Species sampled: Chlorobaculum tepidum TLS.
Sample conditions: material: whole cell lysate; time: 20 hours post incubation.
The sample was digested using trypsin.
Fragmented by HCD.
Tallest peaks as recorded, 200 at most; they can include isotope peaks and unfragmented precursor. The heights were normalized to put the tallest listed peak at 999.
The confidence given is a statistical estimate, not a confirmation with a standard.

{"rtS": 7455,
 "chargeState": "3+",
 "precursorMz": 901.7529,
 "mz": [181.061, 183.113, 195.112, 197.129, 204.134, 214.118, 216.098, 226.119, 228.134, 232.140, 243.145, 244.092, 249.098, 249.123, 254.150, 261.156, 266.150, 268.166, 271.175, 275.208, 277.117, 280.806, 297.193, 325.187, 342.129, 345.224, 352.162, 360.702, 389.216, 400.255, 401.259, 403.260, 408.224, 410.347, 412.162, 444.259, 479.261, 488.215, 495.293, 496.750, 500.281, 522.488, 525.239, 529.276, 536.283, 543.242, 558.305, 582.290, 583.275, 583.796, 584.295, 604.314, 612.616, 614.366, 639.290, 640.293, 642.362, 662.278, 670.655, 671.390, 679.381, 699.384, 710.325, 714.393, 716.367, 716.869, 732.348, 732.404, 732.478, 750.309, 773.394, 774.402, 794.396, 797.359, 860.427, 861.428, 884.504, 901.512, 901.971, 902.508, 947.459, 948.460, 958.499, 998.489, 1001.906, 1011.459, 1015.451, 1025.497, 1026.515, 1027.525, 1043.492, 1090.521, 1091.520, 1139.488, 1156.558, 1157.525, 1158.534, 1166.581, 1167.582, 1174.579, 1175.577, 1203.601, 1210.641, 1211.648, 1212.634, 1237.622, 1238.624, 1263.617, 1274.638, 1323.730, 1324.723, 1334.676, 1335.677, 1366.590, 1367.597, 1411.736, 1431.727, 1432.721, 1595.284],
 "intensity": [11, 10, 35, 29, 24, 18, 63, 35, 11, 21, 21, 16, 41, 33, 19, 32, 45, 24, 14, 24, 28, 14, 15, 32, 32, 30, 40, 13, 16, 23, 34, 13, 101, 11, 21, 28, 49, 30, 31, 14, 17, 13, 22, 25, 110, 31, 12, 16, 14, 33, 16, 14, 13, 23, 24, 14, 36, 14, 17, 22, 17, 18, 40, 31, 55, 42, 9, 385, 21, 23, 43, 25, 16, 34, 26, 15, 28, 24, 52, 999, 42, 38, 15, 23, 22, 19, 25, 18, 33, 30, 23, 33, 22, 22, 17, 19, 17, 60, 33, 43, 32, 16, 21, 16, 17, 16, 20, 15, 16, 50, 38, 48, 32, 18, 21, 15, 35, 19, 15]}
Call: [Gln->pyro-Glu]-QHYINASPEDVEVNLSSPTGYPM[Oxidation]R
Probability correct: 90%
Modified residues: cyclisation to pyroglutamate on the N-terminus and oxidation on M23 | Calculated mass: 2702.2282 Da | Matched intensity: 11% | Cleavages seen: 7 of 23 | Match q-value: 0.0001 | Species: Chlorobaculum tepidum | Observed mass: 2702.237 Da | Order not fixed by the main ion series: Q1-H2, I4-N5, P8-E12, V13-L15, S16-R24
Fragment matches: 249.098 (b2), 412.162 (b3), 639.290 (b5), 640.293 (b5 iso1), 710.325 (b6), 773.394 (y7-CH4SO), 774.402 (y7-CH4SO iso1), 797.359 (b7), 860.427 (y8-CH4SO), 861.428 (y8-CH4SO iso1), 947.459 (y9-CH4SO), 948.460 (y9-CH4SO iso1), 1011.459 (y9), 1174.579 (y11-CH4SO), 1175.577 (y11-CH4SO iso1), 1366.590 (b12), 1367.597 (b12 iso1)